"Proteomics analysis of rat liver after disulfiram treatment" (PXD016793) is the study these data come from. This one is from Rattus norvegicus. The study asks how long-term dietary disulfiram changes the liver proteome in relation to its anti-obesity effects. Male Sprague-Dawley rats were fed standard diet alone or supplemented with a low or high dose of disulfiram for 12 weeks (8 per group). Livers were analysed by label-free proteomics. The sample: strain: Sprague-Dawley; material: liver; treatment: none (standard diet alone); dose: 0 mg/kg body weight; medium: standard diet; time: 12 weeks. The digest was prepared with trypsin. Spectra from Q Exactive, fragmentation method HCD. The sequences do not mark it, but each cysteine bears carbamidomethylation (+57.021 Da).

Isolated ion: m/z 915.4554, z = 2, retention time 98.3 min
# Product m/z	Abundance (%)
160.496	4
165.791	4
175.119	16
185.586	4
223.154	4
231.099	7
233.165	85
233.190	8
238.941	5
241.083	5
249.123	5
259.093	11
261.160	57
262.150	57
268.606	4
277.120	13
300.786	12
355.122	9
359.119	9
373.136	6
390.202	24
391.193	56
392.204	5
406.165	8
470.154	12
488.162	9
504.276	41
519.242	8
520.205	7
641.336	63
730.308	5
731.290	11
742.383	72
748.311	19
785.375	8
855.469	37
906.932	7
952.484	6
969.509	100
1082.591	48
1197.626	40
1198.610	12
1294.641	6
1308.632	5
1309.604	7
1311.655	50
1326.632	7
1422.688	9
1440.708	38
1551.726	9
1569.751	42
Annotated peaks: 175.12 = y1, 262.15 = y2, 391.19 = y3, 504.28 = y4, 641.34 = y5, 742.38 = y6, 855.47 = y7, 969.51 = y8, 1082.59 = y9, 1197.63 = y10, 1311.66 = y11, 1440.71 = y12, 1569.75 = y13, 785.38 = y13^2, 261.16 = b2, 390.20 = b3, 519.24 = b4, 748.31 = b6, 1326.63 = b11, 952.48 = y8-NH3, 1294.64 = y11-NH3, 730.31 = b6-H2O, 731.29 = b6-NH3, 1308.63 = b11-H2O, 1309.60 = b11-NH3, 1422.69 = b12-NH3, 1551.73 = b13-NH3, 233.17 = a2, 906.93 = p-NH3^2, 231.10 = EE-CO internal, 241.08 = EE-H2O internal, 249.12 = FE-CO internal, 259.09 = EE internal, 277.12 = FE internal, 355.12 = EEN-H2O internal, 359.12 = END internal, 373.14 = EEN internal, 488.16 = EEND internal, 520.21 = FEEN internal
Match: LFEENDINLTHIESR
Assignment confidence: firm
Modified residues: none
Monoisotopic mass: 1828.8955 Da
Share of listed intensity explained: 92%
Backbone bonds with an ion: 13 of 14
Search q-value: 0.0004
Neutral mass: 1828.896 Da